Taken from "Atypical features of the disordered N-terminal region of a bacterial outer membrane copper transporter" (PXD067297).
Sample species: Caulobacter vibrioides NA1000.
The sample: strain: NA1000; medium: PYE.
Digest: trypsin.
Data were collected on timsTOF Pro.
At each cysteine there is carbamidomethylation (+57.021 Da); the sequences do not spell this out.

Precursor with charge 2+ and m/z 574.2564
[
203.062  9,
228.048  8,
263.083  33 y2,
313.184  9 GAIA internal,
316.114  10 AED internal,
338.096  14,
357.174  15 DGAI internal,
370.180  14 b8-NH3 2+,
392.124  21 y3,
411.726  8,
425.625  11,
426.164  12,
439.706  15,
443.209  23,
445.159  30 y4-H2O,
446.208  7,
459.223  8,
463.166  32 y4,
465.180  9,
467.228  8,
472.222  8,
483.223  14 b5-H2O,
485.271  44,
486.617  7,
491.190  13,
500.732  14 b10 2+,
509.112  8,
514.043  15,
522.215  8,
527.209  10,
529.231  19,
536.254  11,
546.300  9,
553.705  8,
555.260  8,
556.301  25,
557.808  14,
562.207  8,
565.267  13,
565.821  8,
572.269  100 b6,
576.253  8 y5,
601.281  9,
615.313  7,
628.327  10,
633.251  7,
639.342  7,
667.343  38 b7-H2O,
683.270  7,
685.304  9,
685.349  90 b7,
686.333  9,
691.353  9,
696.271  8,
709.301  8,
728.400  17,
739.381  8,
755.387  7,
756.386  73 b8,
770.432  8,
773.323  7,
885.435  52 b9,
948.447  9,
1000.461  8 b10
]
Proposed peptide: AEKDGAIAEDE [0.98]
Modified residues: none
Calculated mass: 1146.5041 Da
Matched intensity: 52%
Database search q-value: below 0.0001
Protein's organism: Caulobacter vibrioides
Residues the ladder does not order: A1-A6